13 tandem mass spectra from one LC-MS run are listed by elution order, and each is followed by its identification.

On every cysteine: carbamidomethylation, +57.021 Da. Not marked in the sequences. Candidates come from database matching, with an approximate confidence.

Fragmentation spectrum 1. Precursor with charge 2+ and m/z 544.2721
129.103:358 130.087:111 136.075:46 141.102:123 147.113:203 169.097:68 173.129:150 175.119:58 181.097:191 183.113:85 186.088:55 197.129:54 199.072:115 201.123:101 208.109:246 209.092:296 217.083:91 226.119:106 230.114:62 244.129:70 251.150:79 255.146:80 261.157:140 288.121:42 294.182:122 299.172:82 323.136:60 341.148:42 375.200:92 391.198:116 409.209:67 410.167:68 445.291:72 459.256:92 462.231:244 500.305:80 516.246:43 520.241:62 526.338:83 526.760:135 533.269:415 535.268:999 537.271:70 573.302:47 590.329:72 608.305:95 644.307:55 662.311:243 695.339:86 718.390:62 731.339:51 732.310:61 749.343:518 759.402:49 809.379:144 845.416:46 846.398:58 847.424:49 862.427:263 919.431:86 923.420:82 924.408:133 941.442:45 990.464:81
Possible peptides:
1. QPLSEASNNK - 99%
Precursor error: -0.8 ppm
Cleavages seen: 8 of 9
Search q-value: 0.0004
Measured neutral mass: 1086.530 Da
Order not fixed by the main ion series: Q1-P2
Interpreted peaks:
y1 +K: 147.11
y2 +N: 261.16
y3 +N: 375.20
y4 +S: 462.23
y5 +A: 533.27
y6 +E: 662.31
y7 +S: 749.34
y8 +L: 862.43
b2 +QP: 226.12
b9: 941.44
y1-H2O: 129.10
y1-NH3: 130.09
y2-NH3: 244.13
y5-NH3: 516.25
y6-H2O: 644.31
y7-H2O: 731.34
y7-NH3: 732.31
b2-H2O: 208.11
b2-NH3: 209.09
b4-NH3: 409.21
b5-H2O: 537.27
b6-H2O: 608.31
b7-H2O: 695.34
b8-H2O: 809.38
b9-H2O: 923.42
b9-NH3: 924.41
precursor-H2O^2+: 535.27
internal LS-CO: 173.13
internal LS-H2O: 183.11
internal SE-H2O: 199.07
internal LS: 201.12
internal SE: 217.08
internal SEA: 288.12

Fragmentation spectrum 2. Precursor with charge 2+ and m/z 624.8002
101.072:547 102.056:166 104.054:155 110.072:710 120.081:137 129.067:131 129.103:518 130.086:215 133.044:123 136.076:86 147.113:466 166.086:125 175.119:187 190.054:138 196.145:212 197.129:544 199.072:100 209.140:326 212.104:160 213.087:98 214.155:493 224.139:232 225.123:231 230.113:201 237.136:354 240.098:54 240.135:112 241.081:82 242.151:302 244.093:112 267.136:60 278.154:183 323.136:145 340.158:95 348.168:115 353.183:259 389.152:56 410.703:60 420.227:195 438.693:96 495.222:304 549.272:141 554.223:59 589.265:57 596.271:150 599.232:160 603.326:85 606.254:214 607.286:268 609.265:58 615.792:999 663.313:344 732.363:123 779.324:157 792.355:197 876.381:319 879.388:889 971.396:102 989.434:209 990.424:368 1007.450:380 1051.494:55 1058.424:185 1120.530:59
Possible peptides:
1. QLQSENECLK - 99%
Precursor error: +3.4 ppm
Cleavages seen: 8 of 9
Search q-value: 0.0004
Measured neutral mass: 1247.586 Da
Order not fixed by the main ion series: C8-L9
Interpreted peaks:
y1 +K: 147.11
y3 +CL: 420.23
y4 +E: 549.27
y5 +N: 663.31
y6 +E: 792.36
y7 +S: 879.39
y8 +Q: 1007.45
y9 +L: 1120.53
b2 +QL: 242.15
y1-H2O: 129.10
y1-NH3: 130.09
y8-H2O: 989.43
y8-NH3: 990.42
y8-H2O^2+: 495.22
b2-H2O: 224.14
b2-NH3: 225.12
b3-NH3: 353.18
b8-H2O: 971.40
a1: 101.07
a2: 214.16
precursor-H2O^2+: 615.79
internal EN: 244.09
E immonium: 102.06
C(cam) immonium: 133.04

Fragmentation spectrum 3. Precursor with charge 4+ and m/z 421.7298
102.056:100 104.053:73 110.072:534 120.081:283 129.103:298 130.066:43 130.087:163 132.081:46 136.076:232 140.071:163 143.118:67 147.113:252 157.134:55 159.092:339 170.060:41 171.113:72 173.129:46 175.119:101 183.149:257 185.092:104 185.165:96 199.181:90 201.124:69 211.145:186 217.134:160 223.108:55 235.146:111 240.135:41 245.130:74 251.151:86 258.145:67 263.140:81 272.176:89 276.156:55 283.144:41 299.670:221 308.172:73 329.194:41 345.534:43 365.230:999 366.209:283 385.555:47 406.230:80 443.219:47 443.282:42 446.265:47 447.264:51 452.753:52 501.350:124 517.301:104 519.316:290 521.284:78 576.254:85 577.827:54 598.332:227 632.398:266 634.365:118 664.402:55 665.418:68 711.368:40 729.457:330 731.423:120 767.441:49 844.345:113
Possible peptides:
1. ETWILHHHIAAVEK - 99%
Precursor error: +0.5 ppm
Cleavages seen: 9 of 13
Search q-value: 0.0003
Measured neutral mass: 1682.890 Da
Order not fixed by the main ion series: E1-W3, H8-I9, A11-V12
Interpreted peaks:
y1 +K: 147.11
y2 +E: 276.16
y4 +AV: 446.27
y5 +A: 517.30
y7 +HI: 767.44
y8^2+ +H: 452.75
y9^2+ +H: 521.28
y10^2+ +L: 577.83
y10^3+: 385.56
y11^2+ +I: 634.37
y1-H2O: 129.10
y1-NH3: 130.09
y2-H2O: 258.15
y2-NH3^2+: 130.07
a1: 102.06
H immonium: 110.07
W immonium: 159.09

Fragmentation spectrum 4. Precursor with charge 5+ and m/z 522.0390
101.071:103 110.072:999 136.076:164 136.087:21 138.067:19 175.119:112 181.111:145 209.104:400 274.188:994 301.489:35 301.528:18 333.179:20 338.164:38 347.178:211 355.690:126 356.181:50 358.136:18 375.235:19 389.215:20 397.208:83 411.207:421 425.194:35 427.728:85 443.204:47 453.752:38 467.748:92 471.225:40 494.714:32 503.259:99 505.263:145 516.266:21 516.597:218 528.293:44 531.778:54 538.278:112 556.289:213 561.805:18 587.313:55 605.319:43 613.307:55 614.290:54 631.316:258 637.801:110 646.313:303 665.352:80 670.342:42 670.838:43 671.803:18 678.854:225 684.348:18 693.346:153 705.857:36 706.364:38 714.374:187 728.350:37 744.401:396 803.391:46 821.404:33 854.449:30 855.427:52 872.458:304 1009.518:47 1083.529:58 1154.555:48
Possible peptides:
1. YCPHHVGHYLGMDVHDTPDISR - 90%
Precursor error: -0.2 ppm
Cleavages seen: 9 of 21
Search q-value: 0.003
Measured neutral mass: 2605.159 Da
Order not fixed by the main ion series: Y1-H8, G11-M12, V14-H15, D16-T17, P18-D19, I20-S21
Interpreted peaks:
y1 +R: 175.12
y3 +IS: 375.24
y5 +PD: 587.31
y7 +DT: 803.39
y9^3+ +VH: 347.18
y10 +D: 1154.56
y12^2+ +GM: 671.80
y13^2+ +L: 728.35
b8^2+: 494.71
H immonium: 110.07
Y immonium: 136.08
Probable second peptide in the scan: HAFSLHQLQNDVR, 3+, precursor 522.27. Ions: b2 209.10, y2 274.19, y3 389.22, b4 443.20, y4 503.26, b5 556.29, y5 631.32, b6 693.35, y6 744.40, b7 821.40, y7 872.46, y8 1009.52

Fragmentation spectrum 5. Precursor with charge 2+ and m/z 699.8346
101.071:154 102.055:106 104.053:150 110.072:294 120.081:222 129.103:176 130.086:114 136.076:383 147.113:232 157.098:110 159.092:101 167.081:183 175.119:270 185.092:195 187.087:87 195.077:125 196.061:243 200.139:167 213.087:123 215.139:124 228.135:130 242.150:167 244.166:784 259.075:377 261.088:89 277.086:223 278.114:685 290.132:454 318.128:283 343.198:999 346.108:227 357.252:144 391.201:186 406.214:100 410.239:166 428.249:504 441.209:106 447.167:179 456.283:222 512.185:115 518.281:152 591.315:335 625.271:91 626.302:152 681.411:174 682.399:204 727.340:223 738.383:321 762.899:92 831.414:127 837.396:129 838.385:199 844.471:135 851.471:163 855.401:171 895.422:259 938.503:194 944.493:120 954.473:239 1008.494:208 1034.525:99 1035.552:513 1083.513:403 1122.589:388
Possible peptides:
1. EM(ox)SPSLFYPSPK - 99%
Precursor error: +0.7 ppm
Cleavages seen: 9 of 11
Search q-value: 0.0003
Measured neutral mass: 1397.655 Da
Order not fixed by the main ion series: E1-M2, P9-S10
Interpreted peaks:
y1 +K: 147.11
y2 +P: 244.17
y4 +PS: 428.25
y5 +Y: 591.32
y6 +F: 738.38
y7 +L: 851.47
y8 +S: 938.50
y9 +P: 1035.55
y9^2+: 518.28
y10 +S: 1122.59
b2 +EM(ox): 277.09
y1-H2O: 129.10
y1-NH3: 130.09
y4-H2O: 410.24
b2-CH4SO: 213.09
b2-H2O: 259.08
b3-H2O: 346.11
a1: 102.06
M immonium: 104.05
F immonium: 120.08
Y immonium: 136.08
Probable second peptide in the scan: MWEVQTGYCVK, 2+, precursor 700.82. Ions: b2 318.13, y3 406.21, b3 447.17, y5 626.30, y7 855.40, y8 954.47, y9 1083.51

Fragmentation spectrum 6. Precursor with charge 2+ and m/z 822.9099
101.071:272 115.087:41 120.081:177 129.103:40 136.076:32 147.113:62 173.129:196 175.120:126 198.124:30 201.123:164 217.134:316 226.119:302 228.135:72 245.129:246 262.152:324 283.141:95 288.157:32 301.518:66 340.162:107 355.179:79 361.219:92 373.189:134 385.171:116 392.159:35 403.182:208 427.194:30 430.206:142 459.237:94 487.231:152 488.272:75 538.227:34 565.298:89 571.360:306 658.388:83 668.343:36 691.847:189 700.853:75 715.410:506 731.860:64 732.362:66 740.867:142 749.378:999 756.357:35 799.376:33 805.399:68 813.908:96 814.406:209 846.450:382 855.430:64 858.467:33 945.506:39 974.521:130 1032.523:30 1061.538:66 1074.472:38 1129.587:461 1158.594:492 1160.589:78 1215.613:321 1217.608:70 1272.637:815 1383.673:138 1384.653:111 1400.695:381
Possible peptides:
1. FPQGGPSQMGSPLVSR - 99%
Precursor error: -2.3 ppm
Cleavages seen: 13 of 15
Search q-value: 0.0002
Measured neutral mass: 1643.805 Da
Order not fixed by the main ion series: S7-Q8, P12-L13
Interpreted peaks:
y1 +R: 175.12
y2 +S: 262.15
y3 +V: 361.22
y5 +PL: 571.36
y6 +S: 658.39
y7 +G: 715.41
y8 +M: 846.45
y10 +SQ: 1061.54
y11 +P: 1158.59
y12 +G: 1215.61
y13 +G: 1272.64
y14 +Q: 1400.70
y14^2+: 700.85
y15^2+ +P: 749.38
b2 +FP: 245.13
b3 +Q: 373.19
b4 +G: 430.21
b5 +G: 487.23
b8 +PSQ: 799.38
b11 +MGS: 1074.47
b14 +PLV: 1383.67
y14-H2O^2+: 691.85
y15-NH3^2+: 740.87
b3-H2O: 355.18
a2: 217.13
a5: 459.24
precursor-H2O^2+: 813.91
precursor-NH3^2+: 814.41
internal PQ-CO: 198.12
internal PQ: 226.12
internal PQG: 283.14
internal PQGG: 340.16
Q immonium: 101.07
F immonium: 120.08

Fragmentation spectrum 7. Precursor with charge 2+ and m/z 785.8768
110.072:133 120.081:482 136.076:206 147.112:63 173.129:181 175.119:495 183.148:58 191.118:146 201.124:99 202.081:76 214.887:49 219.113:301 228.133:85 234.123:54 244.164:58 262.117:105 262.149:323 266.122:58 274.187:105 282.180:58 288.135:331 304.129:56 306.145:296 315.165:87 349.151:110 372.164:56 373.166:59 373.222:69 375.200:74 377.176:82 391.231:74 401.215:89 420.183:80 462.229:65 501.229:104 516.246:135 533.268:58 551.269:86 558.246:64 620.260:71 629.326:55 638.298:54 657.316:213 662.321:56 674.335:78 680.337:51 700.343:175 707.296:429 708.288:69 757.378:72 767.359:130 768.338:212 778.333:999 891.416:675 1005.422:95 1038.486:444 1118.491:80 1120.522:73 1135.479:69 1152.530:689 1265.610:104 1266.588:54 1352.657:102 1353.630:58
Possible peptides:
1. FASINFIASQDDSR - 99%
Precursor error: -2.1 ppm
Cleavages seen: 11 of 13
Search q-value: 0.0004
Measured neutral mass: 1569.739 Da
Order not fixed by the main ion series: F1-A2, Q10-D11
Interpreted peaks:
y1 +R: 175.12
y2 +S: 262.15
y3 +D: 377.18
y5 +QD: 620.26
y6 +S: 707.30
y7 +A: 778.33
y8 +I: 891.42
y9 +F: 1038.49
y10 +N: 1152.53
y11 +I: 1265.61
y12 +S: 1352.66
b2 +FA: 219.11
b3 +S: 306.15
b5 +IN: 533.27
b6 +F: 680.34
b3-H2O: 288.14
b4-H2O: 401.22
b5-NH3: 516.25
a2: 191.12
internal SI-CO: 173.13
internal SI: 201.12
internal IN: 228.13
internal NF-CO: 234.12
internal NF: 262.12
internal SIN: 315.17
internal INF: 375.20
F immonium: 120.08

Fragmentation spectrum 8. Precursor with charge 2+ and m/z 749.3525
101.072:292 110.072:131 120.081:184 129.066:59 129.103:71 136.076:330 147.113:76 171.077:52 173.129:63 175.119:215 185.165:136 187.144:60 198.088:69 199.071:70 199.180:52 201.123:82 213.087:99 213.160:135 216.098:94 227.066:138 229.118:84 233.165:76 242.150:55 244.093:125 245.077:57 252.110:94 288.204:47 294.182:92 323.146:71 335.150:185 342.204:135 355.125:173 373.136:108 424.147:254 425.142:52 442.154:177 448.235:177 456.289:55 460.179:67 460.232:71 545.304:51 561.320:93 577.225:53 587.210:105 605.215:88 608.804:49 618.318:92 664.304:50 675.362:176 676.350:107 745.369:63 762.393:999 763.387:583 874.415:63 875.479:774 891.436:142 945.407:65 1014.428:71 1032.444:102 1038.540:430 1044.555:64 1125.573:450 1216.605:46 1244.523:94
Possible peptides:
1. EDQSYISNLLCR - 99%
Precursor error: -1.7 ppm
Cleavages seen: 10 of 11
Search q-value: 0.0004
Measured neutral mass: 1496.690 Da
Order not fixed by the main ion series: E1-D2
Interpreted peaks:
y1 +R: 175.12
y2 +C: 335.15
y3 +L: 448.24
y4 +L: 561.32
y5 +N: 675.36
y6 +S: 762.39
y7 +I: 875.48
y8 +Y: 1038.54
y9 +S: 1125.57
b2 +ED: 245.08
b3 +Q: 373.14
y6-NH3: 745.37
y10-H2O^2+: 618.32
b2-H2O: 227.07
b3-H2O: 355.13
b4-H2O: 442.15
internal IS-CO: 173.13
internal QS-H2O: 198.09
internal IS: 201.12
internal QS: 216.10
internal DQ: 244.09
Q immonium: 101.07
Y immonium: 136.08
Probable second peptide in the scan: IFCCHGGLSPDLQSMEQIR, 3+, precursor 750.01. Ions: y2 288.20, y4 545.30, y5 676.35, y7 891.44, b8 945.41, b9 1032.44, y10 1216.61, b11 1244.52

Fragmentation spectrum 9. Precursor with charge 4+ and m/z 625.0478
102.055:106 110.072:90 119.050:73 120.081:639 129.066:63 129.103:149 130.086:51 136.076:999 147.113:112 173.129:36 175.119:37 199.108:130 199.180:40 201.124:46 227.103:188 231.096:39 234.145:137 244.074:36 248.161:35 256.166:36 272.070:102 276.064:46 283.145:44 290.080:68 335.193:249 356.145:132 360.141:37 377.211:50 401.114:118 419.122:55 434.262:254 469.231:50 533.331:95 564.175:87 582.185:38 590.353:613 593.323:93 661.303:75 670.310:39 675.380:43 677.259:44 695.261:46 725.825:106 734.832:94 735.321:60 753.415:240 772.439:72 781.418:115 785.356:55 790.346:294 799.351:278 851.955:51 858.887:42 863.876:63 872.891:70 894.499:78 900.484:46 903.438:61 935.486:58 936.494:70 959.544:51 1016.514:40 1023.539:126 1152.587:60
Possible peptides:
1. ECEYLIGHHVTEEFYGVVTSK - 99%
Precursor error: -0.4 ppm
Cleavages seen: 13 of 20
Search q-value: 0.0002
Measured neutral mass: 2496.162 Da
Order not fixed by the main ion series: E1-C2, L5-T11
Interpreted peaks:
y1 +K: 147.11
y2 +S: 234.15
y3 +T: 335.19
y4 +V: 434.26
y5 +V: 533.33
y6 +G: 590.35
y7 +Y: 753.42
y7^2+: 377.21
y8 +F: 900.48
b2 +EC: 290.08
b3 +E: 419.12
b4 +Y: 582.19
b11^2+: 670.31
b12^2+ +E: 734.83
b13^2+ +E: 799.35
b14^2+ +F: 872.89
y1-H2O: 129.10
y1-NH3: 130.09
b2-H2O: 272.07
b3-H2O: 401.11
b4-H2O: 564.18
b5-H2O: 677.26
b6-H2O: 790.35
b11-H2O^2+: 661.30
b12-H2O^2+: 725.83
b14-H2O^2+: 863.88
a1: 102.06
internal VT-CO: 173.13
internal VT: 201.12
internal GVV: 256.17
internal TEE: 360.14
H immonium: 110.07
F immonium: 120.08
Y immonium: 136.08

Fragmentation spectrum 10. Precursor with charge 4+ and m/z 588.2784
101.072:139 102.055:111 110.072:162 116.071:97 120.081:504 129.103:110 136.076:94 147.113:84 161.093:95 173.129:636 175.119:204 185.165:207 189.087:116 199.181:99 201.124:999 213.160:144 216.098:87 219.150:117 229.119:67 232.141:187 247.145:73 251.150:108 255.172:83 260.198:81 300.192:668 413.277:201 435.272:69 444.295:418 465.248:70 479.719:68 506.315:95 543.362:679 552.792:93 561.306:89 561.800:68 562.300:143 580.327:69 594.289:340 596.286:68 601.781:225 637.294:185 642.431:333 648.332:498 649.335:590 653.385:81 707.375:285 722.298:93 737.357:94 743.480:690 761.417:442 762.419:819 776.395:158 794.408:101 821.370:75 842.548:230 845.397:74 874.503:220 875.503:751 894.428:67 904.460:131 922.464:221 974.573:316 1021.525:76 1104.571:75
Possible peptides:
1. STFDLPSESIAPFHVCHYSR - 90%
Precursor error: -0.1 ppm
Cleavages seen: 10 of 19
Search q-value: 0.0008
Measured neutral mass: 2349.084 Da
Order not fixed by the main ion series: S1-T2, F3-L5, S7-E8, S9-I10, P12-F13, C16-S19
Interpreted peaks:
y1 +R: 175.12
y5: 722.30
y6 +V: 821.37
y7^2+ +H: 479.72
y9^2+ +PF: 601.78
y10^2+ +A: 637.29
y12^2+ +SI: 737.36
y14^2+ +SE: 845.40
y15^3+ +P: 596.29
b2 +ST: 189.09
a2: 161.09
E immonium: 102.06
H immonium: 110.07
F immonium: 120.08
Y immonium: 136.08
Probable second peptide in the scan: IHDVEISQVTVVGIVR, 3+, precursor 588.67. Ions: b2 251.15, y4 444.30, b4 465.25, y5 543.36, b5 594.29, y6 642.43, b6 707.38, y7 743.48, b7 794.41, y8 842.55, b8 922.46, b9 1021.53

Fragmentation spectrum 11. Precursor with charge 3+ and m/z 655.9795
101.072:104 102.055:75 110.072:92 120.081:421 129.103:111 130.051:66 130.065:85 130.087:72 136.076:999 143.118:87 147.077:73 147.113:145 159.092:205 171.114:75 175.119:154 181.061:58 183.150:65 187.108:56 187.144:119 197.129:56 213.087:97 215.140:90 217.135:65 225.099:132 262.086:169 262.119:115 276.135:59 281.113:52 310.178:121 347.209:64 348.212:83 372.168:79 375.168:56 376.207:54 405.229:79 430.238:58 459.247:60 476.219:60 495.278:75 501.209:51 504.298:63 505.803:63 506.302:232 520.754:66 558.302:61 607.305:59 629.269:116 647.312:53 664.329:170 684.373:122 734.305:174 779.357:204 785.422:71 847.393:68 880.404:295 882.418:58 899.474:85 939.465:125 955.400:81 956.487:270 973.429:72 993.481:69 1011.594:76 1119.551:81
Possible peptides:
1. NM(ox)LTEELYGNTFQVYK - 99%
Precursor error: -1.2 ppm
Cleavages seen: 11 of 15
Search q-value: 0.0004
Measured neutral mass: 1964.917 Da
Order not fixed by the main ion series: N1-M2, F12-V14
Interpreted peaks:
y1 +K: 147.11
y2 +Y: 310.18
y5 +FQV: 684.37
y6 +T: 785.42
y7 +N: 899.47
y8 +G: 956.49
y9 +Y: 1119.55
b2 +NM(ox): 262.09
b3 +L: 375.17
b4 +T: 476.22
b6 +EE: 734.31
b7 +L: 847.39
y1-H2O: 129.10
y1-NH3: 130.09
y2-NH3^2+: 147.08
y8-NH3: 939.47
internal LT-CO: 187.14
internal LT-H2O: 197.13
internal LT: 215.14
internal FQ: 276.14
Q immonium: 101.07
E immonium: 102.06
F immonium: 120.08
Y immonium: 136.08

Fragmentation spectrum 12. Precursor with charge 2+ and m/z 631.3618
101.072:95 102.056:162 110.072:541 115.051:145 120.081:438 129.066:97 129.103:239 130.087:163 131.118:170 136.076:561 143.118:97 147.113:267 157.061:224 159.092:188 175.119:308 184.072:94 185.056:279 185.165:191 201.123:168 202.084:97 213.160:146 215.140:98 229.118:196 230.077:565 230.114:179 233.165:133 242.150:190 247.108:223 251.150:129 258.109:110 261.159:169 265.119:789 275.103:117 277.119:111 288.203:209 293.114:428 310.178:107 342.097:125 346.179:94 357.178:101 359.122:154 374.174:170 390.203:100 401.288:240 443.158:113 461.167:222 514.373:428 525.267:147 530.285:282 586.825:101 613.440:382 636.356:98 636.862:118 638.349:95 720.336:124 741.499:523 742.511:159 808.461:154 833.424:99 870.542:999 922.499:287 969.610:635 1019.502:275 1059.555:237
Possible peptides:
1. EYVEQVLLLR - 99%
Precursor error: +1.0 ppm
Cleavages seen: 8 of 9
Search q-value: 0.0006
Measured neutral mass: 1260.709 Da
Order not fixed by the main ion series: E1-Y2
Interpreted peaks:
y1 +R: 175.12
y2 +L: 288.20
y3 +L: 401.29
y4 +L: 514.37
y5 +V: 613.44
y6 +Q: 741.50
y7 +E: 870.54
y8 +V: 969.61
b2 +EY: 293.11
b2-H2O: 275.10
b3-H2O: 374.17
a1: 102.06
a2: 265.12
internal VEQ: 357.18
Q immonium: 101.07
Y immonium: 136.08

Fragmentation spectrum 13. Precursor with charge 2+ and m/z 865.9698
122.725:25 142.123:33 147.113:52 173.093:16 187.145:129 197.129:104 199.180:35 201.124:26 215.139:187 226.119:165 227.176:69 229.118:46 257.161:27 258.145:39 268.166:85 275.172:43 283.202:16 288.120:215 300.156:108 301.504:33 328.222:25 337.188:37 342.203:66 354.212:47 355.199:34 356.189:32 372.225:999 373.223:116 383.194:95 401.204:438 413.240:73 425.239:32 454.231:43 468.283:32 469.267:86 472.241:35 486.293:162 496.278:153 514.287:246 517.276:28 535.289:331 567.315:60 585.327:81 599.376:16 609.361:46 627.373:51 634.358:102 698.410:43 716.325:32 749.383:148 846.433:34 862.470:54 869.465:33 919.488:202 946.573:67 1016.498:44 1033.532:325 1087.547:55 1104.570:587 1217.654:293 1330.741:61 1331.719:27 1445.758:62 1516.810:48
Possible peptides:
1. ITADLLANGIDVYPQK - 99%
Precursor error: -0.0 ppm
Cleavages seen: 14 of 15
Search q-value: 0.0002
Measured neutral mass: 1729.925 Da
Order not fixed by the main ion series: I1-T2
Interpreted peaks:
y1 +K: 147.11
y2 +Q: 275.17
y3 +P: 372.23
y4 +Y: 535.29
y5 +V: 634.36
y6 +D: 749.38
y7 +I: 862.47
y8 +G: 919.49
y9 +N: 1033.53
y10 +A: 1104.57
y11 +L: 1217.65
y12 +L: 1330.74
y13 +D: 1445.76
y14 +A: 1516.81
b2 +IT: 215.14
b4 +AD: 401.20
b5 +L: 514.29
b6 +L: 627.37
b7 +A: 698.41
y2-H2O: 257.16
y2-NH3: 258.15
y3-H2O: 354.21
y3-NH3: 355.20
y4-H2O: 517.28
y9-NH3: 1016.50
y10-NH3: 1087.55
b2-H2O: 197.13
b3-H2O: 268.17
b4-H2O: 383.19
b5-H2O: 496.28
b6-H2O: 609.36
a2: 187.15
a5: 486.29
a6: 599.38
internal TA: 173.09
internal LL-CO: 199.18
internal DL-CO: 201.12
internal PQ: 226.12
internal LL: 227.18
internal DL: 229.12
internal TAD: 288.12
internal ADL: 300.16
internal DLL: 342.20
internal ADLL: 413.24

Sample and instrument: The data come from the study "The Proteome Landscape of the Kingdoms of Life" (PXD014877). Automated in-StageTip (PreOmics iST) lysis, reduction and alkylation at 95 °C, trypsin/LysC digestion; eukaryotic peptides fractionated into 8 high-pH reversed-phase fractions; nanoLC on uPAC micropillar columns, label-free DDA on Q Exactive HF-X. The sample: organism: Gallus gallus; fraction: high-pH fraction 7. Proteolytic enzyme: trypsin. The technique used to fragment the peptides was HCD.